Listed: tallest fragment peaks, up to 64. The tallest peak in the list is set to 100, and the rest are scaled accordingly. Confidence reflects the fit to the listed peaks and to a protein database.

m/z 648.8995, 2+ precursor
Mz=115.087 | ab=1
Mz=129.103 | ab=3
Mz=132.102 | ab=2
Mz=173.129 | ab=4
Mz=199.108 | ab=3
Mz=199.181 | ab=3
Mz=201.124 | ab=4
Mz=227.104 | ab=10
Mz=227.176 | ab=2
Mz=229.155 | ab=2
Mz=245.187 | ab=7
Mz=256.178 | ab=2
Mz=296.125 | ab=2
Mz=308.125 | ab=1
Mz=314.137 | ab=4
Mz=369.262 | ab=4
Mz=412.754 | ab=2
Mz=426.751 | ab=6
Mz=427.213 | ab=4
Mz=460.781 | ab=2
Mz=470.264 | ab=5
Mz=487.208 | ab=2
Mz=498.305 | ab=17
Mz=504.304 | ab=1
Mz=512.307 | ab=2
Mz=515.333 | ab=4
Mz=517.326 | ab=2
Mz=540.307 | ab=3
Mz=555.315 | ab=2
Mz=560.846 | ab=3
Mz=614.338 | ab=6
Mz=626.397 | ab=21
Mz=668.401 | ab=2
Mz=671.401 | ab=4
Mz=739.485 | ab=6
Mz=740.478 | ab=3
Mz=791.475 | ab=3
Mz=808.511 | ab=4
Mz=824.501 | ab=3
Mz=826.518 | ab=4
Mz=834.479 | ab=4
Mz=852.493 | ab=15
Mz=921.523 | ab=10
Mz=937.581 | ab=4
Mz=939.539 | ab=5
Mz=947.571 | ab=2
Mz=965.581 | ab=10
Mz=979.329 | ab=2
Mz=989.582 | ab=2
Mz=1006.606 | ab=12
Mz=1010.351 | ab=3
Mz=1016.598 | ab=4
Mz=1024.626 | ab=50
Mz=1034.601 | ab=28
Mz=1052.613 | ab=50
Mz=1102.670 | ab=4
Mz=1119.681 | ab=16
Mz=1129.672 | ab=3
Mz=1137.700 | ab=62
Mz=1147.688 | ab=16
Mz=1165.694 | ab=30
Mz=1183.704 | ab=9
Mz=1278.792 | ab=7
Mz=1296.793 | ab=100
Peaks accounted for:
132.10: y1 +L
245.19: y2 +L
671.40: y6
256.18: b2 +RV
369.26: b3 +L
498.31: b4 +E
626.40: b5 +K
852.49: b7 +PE
426.75: b7^2
939.54: b8 +S
470.26: b8^2
1052.61: b9 +L
1165.69: b10 +L
227.18: y2-H2O
512.31: y9-H2O^2
834.48: b7-H2O
921.52: b8-H2O
1034.60: b9-H2O
1147.69: b10-H2O
824.50: a7
1137.70: a10
1296.79: precursor
296.13: internal PES-H2O
314.14: internal PES
540.31: internal PESLL
Peptide call: RVLEKPESLLL (confidence 99%)
Formula: C59H105N15O17; Monoisotopic mass: 1295.7813 Da; Explained intensity: 66%; Cleavages seen: 8 of 10; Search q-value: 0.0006; Source protein: Tight junction-associated protein 1 (TJAP1, Q5JTD0); Residues: 234-244; Protein's organism: Homo sapiens; Neutral mass: 1295.784 Da

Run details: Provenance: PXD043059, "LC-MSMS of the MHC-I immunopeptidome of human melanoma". The sample material stems from Homo sapiens. Recorded for this sample: extract: MHC class I immunoprecipitated peptides. No protease digestion was performed before the peptides were measured. Mass spectrometer used: orbitrap.